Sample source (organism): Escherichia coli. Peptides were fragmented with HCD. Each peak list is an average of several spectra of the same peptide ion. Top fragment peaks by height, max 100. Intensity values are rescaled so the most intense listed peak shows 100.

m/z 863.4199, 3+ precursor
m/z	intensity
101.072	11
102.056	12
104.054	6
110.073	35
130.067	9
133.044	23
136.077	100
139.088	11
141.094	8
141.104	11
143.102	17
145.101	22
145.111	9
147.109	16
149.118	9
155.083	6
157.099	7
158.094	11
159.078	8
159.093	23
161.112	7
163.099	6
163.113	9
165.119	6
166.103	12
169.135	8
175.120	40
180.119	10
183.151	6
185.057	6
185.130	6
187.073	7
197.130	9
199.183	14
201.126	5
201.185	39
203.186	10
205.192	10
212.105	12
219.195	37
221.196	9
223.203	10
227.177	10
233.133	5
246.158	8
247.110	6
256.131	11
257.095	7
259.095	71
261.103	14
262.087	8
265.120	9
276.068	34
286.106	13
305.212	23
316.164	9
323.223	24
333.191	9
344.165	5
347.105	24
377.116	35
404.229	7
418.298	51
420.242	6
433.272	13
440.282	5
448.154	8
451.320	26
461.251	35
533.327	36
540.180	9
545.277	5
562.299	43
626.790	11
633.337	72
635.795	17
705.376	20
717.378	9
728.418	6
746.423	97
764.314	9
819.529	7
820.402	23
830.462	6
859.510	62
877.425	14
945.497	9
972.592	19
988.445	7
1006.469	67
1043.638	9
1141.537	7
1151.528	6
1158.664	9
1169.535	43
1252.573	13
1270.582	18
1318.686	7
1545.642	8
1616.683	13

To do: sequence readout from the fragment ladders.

Neutral precursor mass: 2587.238 Da, from m/z 863.4199 at charge 3+.

The y series is read from the C-terminus and starts from water plus a proton (19.018):
y1 175.120: +156.102 = R
y2 246.158: +71.038 = A
y3 333.191: +87.033 = S
y4 404.229: +71.038 = A
y5 461.251: +57.022 = G
y6 562.299: +101.048 = T
y7 633.337: +71.038 = A
y8 746.423: +113.086 = L/I
y9 859.510: +113.087 = L/I
y10 972.592: +113.082 = L/I
y11 1043.638: +71.046 = A
y12 1158.664: +115.026 = D
y 1318.686: +160.022 = tentatively C + G, order unknown
The gap from the last y ion to the whole peptide (MH+) is 1269.56, which corresponds to a gap, left open

Take a proton (1.007) as the start and read the b series from the N-terminus:
b1 418.298: +417.291 = L/I with the terminal +304.21
b2 533.327: +115.029 = perhaps D
b4 705.376: +172.049 = tentatively D + G, order unknown
b5 820.402: +115.026 = perhaps D
b6 877.425: +57.023 = G
b7 1006.469: +129.044 = E
b8 1169.535: +163.066 = Y
b9 1270.582: +101.047 = T
b 1545.642: +275.060 = a gap, left open
b 1616.683: +71.041 = A

Putting the steps together: [iTRAQ8plex]-L(115.029 Da)(172.049 Da)(115.026 Da)GEYT(160.022 Da)DALLLATGASAR. This is not a full sequence. I and L are not distinguished.

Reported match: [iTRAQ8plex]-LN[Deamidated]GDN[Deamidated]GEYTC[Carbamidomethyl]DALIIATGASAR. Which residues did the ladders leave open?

115.029: N[Deamidated], 115.027 by calculation
172.049: GD, 172.048 by calculation
115.026: N[Deamidated], 115.027 by calculation
160.022: C[Carbamidomethyl], 160.031 by calculation
Calculated mass 2587.238 Da; observed 2587.238 Da.

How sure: high, 99%
Assigned peaks: 175.120 [y1], 246.158 [y2], 333.191 [y3], 404.229 [y4], 461.251 [y5], 562.299 [y6], 633.337 [y7], 746.423 [y8], 859.510 [y9], 972.592 [y10], 1043.638 [y11], 1158.664 [y12], 1318.686 [y13], 418.298 [b1], 533.327 [b2], 705.376 [b4], 820.402 [b5], 877.425 [b6], 1006.469 [b7], 1169.535 [b8], 1270.582 [b9], 1545.642 [b11], 1616.683 [b12], 158.094 [y1-NH3], 316.164 [y3-NH3], 545.277 [y6-NH3], 728.418 [y8-H2O], 1151.528 [b8-H2O], 1252.573 [b9-H2O], 1141.537 [a8], 159.078 [internal-TG], 185.130 [internal-AL], 187.073 [internal-GE], 199.183 [internal-LI-CO], 227.177 [internal-LI], 247.110 [internal-YT-H2O], 262.087 [internal-TC[Carbamidomethyl]], 265.120 [internal-YT], 276.068 [internal-C[Carbamidomethyl]D], 347.105 [internal-C[Carbamidomethyl]DA], 377.116 [internal-TC[Carbamidomethyl]D], 448.154 [internal-TC[Carbamidomethyl]DA], 540.180 [internal-YTC[Carbamidomethyl]D], 102.056 [immonium E], 133.044 [immonium C(cam)], 136.077 [immonium Y], 305.212 [cleaved tag]